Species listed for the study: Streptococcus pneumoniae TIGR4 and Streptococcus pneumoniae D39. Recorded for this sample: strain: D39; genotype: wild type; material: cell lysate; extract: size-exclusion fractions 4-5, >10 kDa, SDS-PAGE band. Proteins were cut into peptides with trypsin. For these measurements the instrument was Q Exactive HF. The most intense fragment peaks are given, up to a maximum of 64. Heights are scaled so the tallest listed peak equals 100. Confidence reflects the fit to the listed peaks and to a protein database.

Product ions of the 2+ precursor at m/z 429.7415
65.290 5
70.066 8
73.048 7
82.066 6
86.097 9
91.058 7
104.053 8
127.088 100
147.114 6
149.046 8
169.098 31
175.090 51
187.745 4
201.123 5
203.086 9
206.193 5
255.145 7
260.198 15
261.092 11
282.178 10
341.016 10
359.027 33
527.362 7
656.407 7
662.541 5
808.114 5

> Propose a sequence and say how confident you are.
1. AMEVPAIK [very high, 99%]

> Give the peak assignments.
imm. P = 70.066, imm. L/I = 86.097, imm. M = 104.053, y1 = 147.114, a2 = 175.090, b2 = 203.086, y2 = 260.198, y5 = 527.362, y6 = 656.407